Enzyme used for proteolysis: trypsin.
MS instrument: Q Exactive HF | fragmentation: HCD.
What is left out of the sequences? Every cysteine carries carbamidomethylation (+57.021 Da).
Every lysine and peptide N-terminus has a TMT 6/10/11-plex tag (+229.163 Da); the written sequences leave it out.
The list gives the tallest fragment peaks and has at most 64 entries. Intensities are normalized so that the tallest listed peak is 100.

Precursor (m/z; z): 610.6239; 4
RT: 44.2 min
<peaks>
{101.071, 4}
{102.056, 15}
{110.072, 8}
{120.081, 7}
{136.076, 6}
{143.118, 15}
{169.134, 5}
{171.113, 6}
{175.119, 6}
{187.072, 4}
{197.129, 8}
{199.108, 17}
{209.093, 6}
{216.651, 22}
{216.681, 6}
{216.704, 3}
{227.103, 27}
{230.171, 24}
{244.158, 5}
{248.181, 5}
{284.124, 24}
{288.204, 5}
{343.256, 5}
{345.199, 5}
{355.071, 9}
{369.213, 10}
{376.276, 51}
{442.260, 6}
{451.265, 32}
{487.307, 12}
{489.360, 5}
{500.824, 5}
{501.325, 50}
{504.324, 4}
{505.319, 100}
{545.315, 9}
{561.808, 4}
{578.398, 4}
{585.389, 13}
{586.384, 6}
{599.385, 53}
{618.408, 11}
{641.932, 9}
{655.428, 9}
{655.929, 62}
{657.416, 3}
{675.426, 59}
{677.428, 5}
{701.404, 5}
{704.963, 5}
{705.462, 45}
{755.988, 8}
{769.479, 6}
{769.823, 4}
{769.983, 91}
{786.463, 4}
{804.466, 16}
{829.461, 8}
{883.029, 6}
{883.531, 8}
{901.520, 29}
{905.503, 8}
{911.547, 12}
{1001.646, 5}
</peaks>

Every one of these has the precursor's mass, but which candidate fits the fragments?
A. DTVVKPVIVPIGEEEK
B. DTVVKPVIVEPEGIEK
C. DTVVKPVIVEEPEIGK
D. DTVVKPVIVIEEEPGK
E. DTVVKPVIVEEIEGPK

It is B, DTVVKPVIVEPEGIEK. Matched b and y ions: 9 for A, 17 for B, 13 for C, 8 for D and 11 for E.

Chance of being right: 0.99
Peak identities: 376.276 y1, 505.319 y2, 618.408 y3, 675.426 y4, 804.466 y5, 901.520 y6, 451.265 y6^2+, 345.199 b1, 545.315 b3, 1001.646 b5, 501.325 b5^2+, 599.385 b7^2+, 655.929 b8^2+, 705.462 b9^2+, 769.983 b10^2+, 883.029 b12^2+, 911.547 b13^2+, 487.307 y2-H2O, 244.158 y2-H2O^2+, 657.416 y4-H2O, 786.463 y5-H2O, 442.260 y6-H2O^2+, 143.118 GI-CO internal, 169.134 PV-CO internal, 171.113 GI internal, 187.072 EG internal, 197.129 PV internal, 199.108 EP-CO internal, 209.093 EP-H2O internal, 227.103 EP internal, 284.124 PEG internal, 102.056 imm E, 230.171 tag ion, 883.531 b12^2+ iso1